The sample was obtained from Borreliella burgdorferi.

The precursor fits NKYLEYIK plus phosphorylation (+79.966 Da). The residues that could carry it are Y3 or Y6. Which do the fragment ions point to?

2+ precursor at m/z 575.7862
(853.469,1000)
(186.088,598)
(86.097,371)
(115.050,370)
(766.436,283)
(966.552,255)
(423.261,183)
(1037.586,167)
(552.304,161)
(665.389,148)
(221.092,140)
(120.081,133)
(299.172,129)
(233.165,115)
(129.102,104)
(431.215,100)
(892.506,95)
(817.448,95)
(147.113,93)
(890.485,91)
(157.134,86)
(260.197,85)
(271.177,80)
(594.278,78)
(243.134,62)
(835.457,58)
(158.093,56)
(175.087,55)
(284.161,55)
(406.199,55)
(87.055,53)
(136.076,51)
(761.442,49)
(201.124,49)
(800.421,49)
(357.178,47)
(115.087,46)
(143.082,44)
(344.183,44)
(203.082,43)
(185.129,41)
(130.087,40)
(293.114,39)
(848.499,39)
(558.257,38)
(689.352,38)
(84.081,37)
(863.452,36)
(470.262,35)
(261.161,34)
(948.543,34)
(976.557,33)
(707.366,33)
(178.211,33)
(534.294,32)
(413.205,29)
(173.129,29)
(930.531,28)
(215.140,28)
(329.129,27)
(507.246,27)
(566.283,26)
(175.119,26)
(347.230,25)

Supporting ion data: y3 at 423.261, y4 at 552.304 and y5 at 665.389. Fit: Y3, not Y6. The site turns out to be Y3: NKY[+79.9663]LEYIK.

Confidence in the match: near certain, 99%
Fragment assignments: 84.081: imm. K-NH3 | 86.097: imm. L/I | 87.055: a1 | 129.102: y1-H2O | 130.087: y1-NH3 | 136.076: imm. Y | 147.113: y1 | 260.197: y2 | 423.261: y3 | 534.294: y4-H2O | 552.304: y4 | 665.389: y5